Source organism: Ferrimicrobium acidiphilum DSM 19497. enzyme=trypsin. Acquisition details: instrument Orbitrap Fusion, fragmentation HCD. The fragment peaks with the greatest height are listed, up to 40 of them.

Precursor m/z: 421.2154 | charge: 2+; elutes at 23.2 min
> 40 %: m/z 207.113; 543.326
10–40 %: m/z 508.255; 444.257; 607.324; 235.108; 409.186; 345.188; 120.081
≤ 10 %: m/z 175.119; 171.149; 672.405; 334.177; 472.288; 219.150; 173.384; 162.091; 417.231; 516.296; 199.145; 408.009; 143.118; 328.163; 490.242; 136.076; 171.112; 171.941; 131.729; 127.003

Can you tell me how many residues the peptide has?
It contains 7 residues.

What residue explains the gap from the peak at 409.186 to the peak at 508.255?
The match is valine (V): gap 99.069, residue mass 99.068.

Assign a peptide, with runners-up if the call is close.
SFVVSM[Oxidation]R (confidence 0.99)

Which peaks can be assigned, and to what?
120.08 -> F immonium; 171.15 -> internal VV-CO; 175.12 -> y1; 199.15 -> internal VV; 207.11 -> a2; 235.11 -> b2; 334.18 -> b3; 345.19 -> y3-CH4SO; 409.19 -> y3; 444.26 -> y4-CH4SO; 490.24 -> y4-H2O; 508.26 -> y4; 543.33 -> y5-CH4SO; 607.32 -> y5